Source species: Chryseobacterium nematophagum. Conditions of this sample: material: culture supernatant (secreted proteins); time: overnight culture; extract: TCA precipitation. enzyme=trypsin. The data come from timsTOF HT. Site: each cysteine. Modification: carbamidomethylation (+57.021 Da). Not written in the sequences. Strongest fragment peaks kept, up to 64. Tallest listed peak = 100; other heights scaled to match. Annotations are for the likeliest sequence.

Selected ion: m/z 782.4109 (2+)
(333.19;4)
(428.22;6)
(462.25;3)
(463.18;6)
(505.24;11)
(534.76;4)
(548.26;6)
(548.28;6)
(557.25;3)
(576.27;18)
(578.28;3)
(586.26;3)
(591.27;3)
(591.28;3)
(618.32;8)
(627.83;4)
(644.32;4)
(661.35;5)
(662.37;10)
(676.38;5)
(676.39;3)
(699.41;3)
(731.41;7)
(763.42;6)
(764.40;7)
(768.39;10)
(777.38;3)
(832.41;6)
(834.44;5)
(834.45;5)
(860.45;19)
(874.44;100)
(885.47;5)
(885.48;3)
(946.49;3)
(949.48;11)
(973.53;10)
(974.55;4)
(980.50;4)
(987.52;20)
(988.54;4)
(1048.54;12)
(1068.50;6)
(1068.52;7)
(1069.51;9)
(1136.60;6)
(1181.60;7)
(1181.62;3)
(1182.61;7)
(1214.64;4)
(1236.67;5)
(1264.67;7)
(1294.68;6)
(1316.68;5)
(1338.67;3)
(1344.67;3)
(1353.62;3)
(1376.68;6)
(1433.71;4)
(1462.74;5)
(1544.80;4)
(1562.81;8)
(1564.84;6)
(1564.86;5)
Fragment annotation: 333.19 y2 +WK, 505.24 y4 +GD, 618.32 y5 +I, 731.41 y6 +L, 860.45 y7 +E, 973.53 y8 +L, 1136.60 y9 +Y, 1264.67 y10 +Q, 428.22 b4, 591.27 b5 +Y, 946.49 b8 +LEL, 1433.71 y12-NH3
First choice: IDAQYLELIGDWK
Reliability: firm, 99%
Modifications: none | Chemical formula: C73H110N16O22 | Monoisotopic mass: 1562.7981 Da | Mass error: +5.9 ppm | Intensity explained: 18% | Cleavages seen: 8 of 12 | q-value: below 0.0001
Probable co-eluting peptide: GITNFHVPSDIIVDASM(ox)AALVR, charge 3, m/z 781.41; its peaks: 676.38 y6, 763.42 y7, 834.45 y8, 949.48 y9, 1048.54 y10, 1068.50 b10, 1181.60 b11, 1294.68 b12